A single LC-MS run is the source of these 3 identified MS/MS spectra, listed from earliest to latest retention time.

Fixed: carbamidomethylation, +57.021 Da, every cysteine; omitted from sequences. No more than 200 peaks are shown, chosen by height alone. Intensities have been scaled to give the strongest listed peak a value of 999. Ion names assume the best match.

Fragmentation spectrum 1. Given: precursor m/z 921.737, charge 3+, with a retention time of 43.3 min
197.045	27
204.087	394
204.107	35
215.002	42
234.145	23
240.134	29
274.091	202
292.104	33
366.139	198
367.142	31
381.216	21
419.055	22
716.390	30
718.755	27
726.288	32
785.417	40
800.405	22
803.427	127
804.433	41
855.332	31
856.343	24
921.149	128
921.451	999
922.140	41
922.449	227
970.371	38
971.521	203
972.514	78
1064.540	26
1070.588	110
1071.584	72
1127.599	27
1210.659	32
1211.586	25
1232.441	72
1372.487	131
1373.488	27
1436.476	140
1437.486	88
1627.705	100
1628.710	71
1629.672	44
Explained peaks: 234.145 y2 +SK, 381.216 y3 +F, 726.288 y6 +DDD, 855.332 y7 +E, 970.371 y8 +D, 1232.441 y10 +DM[Oxidation], 1436.476 y12 +GM[Oxidation], 718.755 y12++, 716.390 b8, 803.427 b9 +S, 971.521 b11 +PA, 1070.588 b12 +V, 1127.599 b13 +G, 1372.487 y12-CH4SO, 785.417 b9-H2O, 1210.659 b14-H2O, 804.433 b9 13C, 856.343 y7 13C, 1071.584 b12 13C, 1373.488 y12-CH4SO 13C, 1437.486 y12 13C
Top candidate: KGISTSAASPAVGTVGM[Oxidation]DM[Oxidation]DEDDDFSK
Conf.: 90%
Not ruled out: none in contention

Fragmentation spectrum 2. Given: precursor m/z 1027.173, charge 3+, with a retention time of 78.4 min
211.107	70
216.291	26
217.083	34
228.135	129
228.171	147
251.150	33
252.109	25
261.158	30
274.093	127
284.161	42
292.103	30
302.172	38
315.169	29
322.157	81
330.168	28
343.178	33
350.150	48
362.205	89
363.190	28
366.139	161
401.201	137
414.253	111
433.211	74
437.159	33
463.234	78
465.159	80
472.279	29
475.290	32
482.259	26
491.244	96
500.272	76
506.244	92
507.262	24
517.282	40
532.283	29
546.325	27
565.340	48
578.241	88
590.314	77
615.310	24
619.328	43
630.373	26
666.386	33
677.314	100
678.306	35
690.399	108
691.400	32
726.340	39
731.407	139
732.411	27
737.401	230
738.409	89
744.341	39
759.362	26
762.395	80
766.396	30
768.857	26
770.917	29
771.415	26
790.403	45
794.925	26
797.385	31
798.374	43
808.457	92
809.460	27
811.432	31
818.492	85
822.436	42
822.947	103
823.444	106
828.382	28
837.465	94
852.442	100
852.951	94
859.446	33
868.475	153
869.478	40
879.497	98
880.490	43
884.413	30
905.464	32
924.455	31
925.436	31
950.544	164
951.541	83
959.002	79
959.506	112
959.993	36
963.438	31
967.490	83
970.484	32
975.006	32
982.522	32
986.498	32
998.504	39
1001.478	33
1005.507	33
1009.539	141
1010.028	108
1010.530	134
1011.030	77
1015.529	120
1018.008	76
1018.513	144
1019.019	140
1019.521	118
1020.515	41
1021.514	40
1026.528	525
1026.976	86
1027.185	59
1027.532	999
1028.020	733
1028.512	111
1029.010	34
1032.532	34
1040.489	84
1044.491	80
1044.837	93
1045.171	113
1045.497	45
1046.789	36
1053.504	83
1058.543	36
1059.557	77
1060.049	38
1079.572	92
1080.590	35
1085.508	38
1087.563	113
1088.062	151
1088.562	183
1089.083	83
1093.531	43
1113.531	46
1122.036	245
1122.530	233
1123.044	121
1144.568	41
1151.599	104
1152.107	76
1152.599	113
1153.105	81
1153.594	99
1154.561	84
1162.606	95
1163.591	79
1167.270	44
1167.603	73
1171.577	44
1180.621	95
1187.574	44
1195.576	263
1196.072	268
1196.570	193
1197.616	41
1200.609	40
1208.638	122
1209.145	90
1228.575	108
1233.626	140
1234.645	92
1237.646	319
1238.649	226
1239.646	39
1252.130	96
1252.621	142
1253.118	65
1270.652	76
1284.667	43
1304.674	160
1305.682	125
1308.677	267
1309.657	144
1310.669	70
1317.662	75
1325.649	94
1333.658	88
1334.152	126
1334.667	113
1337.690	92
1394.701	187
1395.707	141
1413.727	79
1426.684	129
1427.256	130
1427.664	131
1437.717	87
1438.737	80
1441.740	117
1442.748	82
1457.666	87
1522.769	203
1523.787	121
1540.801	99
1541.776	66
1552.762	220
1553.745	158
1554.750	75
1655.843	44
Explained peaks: 261.158 y2 +NK, 362.205 y3 +T, 475.290 y4 +L, 546.325 y5 +A, 731.407 y7 +GQ, 868.475 y8 +H, 1015.529 y9 +F, 1162.606 y10 +F, 1233.626 y11 +A, 1304.674 y12 +A, 1441.740 y13 +H, 1540.801 y14 +V, 770.917 y14++, 1655.843 y15 +D, 1093.531 y20++, 1122.036 y21++ +G, 1195.576 y22++ +F, 1252.130 y23++ +L, 1333.658 y24++ +Y, 1426.684 y25++ +W, 228.171 b2 +VK, 414.253 b3 +W, 690.399 b5 +YL, 837.465 b6 +F, 1325.649 b11, 998.504 y9-NH3, 1144.568 y10-H2O, 1522.769 y14-H2O, 762.395 y14-NH3++, 1113.531 y21-NH3++, 1027.185 p+++, 463.234 int. WYL, 691.400 b5 13C, 732.411 y7 13C, 771.415 y14++ 13C, 869.478 y8 13C, 1122.530 y21++ 13C, 1196.072 y22++ 13C, 1196.570 y22++ 13C2, 1252.621 y23++ 13C, 1253.118 y23++ 13C2, 1305.682 y12 13C, 1334.152 y24++ 13C, 1442.748 y13 13C
Top candidate: VKWYLFGMGNEVDVHAAFFHGQALTNK
Conf.: 90%
Not ruled out: none in contention

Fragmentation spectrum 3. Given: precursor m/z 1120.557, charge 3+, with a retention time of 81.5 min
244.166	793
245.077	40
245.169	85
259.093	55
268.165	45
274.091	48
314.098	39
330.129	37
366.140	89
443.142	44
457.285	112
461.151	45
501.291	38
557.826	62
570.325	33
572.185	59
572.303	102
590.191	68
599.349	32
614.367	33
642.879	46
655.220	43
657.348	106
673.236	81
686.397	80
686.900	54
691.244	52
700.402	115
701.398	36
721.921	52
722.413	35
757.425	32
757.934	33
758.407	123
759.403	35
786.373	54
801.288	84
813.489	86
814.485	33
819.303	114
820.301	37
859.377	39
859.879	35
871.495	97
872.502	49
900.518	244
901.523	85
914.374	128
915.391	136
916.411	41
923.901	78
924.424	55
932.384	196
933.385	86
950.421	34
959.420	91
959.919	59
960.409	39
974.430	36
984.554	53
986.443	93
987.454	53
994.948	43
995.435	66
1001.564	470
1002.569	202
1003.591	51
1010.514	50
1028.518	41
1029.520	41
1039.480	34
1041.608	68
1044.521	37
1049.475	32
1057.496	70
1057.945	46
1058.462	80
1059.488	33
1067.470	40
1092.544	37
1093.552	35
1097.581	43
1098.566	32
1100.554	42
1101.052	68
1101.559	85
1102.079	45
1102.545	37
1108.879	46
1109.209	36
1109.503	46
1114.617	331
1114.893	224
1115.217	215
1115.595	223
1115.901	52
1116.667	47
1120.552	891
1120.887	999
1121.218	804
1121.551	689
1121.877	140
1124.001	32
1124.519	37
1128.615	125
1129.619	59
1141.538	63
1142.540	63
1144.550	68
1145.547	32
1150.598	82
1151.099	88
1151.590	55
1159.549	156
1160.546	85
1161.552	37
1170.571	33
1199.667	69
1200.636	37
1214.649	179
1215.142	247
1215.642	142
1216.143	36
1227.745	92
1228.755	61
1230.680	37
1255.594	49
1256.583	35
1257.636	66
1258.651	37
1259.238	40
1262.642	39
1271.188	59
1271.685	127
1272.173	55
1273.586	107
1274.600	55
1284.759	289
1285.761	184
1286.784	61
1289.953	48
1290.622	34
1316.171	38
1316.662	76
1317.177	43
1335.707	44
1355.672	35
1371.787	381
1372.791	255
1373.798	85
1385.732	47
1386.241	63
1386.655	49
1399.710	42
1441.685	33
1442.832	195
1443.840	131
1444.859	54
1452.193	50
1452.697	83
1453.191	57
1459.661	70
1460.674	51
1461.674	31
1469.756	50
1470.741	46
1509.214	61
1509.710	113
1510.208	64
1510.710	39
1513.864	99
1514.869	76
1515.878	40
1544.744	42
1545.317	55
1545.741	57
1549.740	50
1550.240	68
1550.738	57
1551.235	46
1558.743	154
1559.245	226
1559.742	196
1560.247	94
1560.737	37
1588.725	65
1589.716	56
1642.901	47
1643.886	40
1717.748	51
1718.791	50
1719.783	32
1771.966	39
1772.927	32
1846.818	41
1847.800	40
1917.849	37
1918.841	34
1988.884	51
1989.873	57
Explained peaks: 244.166 y2 +PK, 457.285 y4 +NV, 572.303 y5 +D, 700.402 y6 +K, 813.489 y7 +L, 900.518 y8 +S, 1001.564 y9 +T, 501.291 y9++, 557.826 y10++ +L, 1227.745 y11 +L, 614.367 y11++, 1284.759 y12 +G, 642.879 y12++, 1371.787 y13 +S, 686.397 y13++, 1442.832 y14 +A, 721.921 y14++, 1513.864 y15 +A, 757.425 y15++, 1642.901 y16 +E, 1771.966 y17 +E, 1101.052 y20++ +NWE, 1150.598 y21++ +V, 1214.649 y22++ +K, 1271.188 y23++ +I, 1385.732 y25++ +TQ, 461.151 b4, 590.191 b5 +E, 691.244 b6 +T, 819.303 b7 +Q, 932.384 b8 +I, 1159.549 b10 +KV, 1273.586 b11 +N, 1459.661 b12 +W, 1588.725 b13 +E, 1717.748 b14 +E, 859.377 b14++, 1846.818 b15 +E, 923.901 b15++, 1917.849 b16 +A, 959.420 b16++, 1988.884 b17 +A, 994.948 b17++, 1452.193 b26++, 1509.214 b27++ +N, 1558.743 b28++ +V, 984.554 y9-NH3, 1092.544 y20-NH3++, 314.098 b3-H2O, 443.142 b4-H2O, 572.185 b5-H2O, 673.236 b6-H2O, 801.288 b7-H2O, 914.374 b8-H2O, 1141.538 b10-H2O, 1255.594 b11-H2O, 1441.685 b12-H2O, 915.391 b15-NH3++, 950.421 b16-H2O++, 986.443 b17-NH3++, 1057.945 b19-H2O++, 1058.462 b19-NH3++, 1549.740 b28-H2O++, 1114.893 p-NH3+++, 1120.552 p+++, 245.077 int. DE, 259.093 int. EE, 330.129 int. EEA, 245.169 y2 13C, 686.900 y13++ 13C, 814.485 y7 13C, 820.301 b7 13C, 859.879 b14++ 13C, 901.523 y8 13C, 933.385 b8 13C, 959.919 b16++ 13C, 1002.569 y9 13C, 1101.559 y20++ 13C, 1120.887 p+++ 13C, 1121.218 p+++ 13C2, 1121.551 p+++ 13C3, 1142.540 b10-H2O 13C, 1151.099 y21++ 13C, 1160.546 b10 13C, 1161.552 b10 13C2, 1215.142 y22++ 13C, 1215.642 y22++ 13C2, 1216.143 y22++ 13C3, 1228.755 y11 13C, 1271.685 y23++ 13C, 1274.600 b11 13C, 1285.761 y12 13C, 1372.791 y13 13C, 1373.798 y13 13C2, 1386.241 y25++ 13C, 1443.840 y14 13C, 1452.697 b26++ 13C, 1453.191 b26++ 13C2, 1460.674 b12 13C, 1461.674 b12 13C2, 1509.710 b27++ 13C, 1510.208 b27++ 13C2, 1510.710 b27++ 13C3, 1514.869 y15 13C, 1515.878 y15 13C2, 1550.240 b28-H2O++ 13C, 1550.738 b28-H2O++ 13C2, 1551.235 b28-H2O++ 13C3, 1559.245 b28++ 13C, 1559.742 b28++ 13C2, 1560.247 b28++ 13C3, 1589.716 b13 13C, 1918.841 b16 13C, 1989.873 b17 13C
Top candidate: ESDEETQIKVNWEEEAASGLLTSLKDNVPK
Conf.: 99%
Not ruled out: none in contention

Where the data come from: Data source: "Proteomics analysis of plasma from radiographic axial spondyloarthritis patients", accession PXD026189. The sample originates from Homo sapiens. Conditions of this sample: material: depleted plasma; treatment: adalimumab; clinical group: axial spondyloarthritis, non-responder. Digestion enzyme: trypsin. Spectrometer: Q Exactive HF.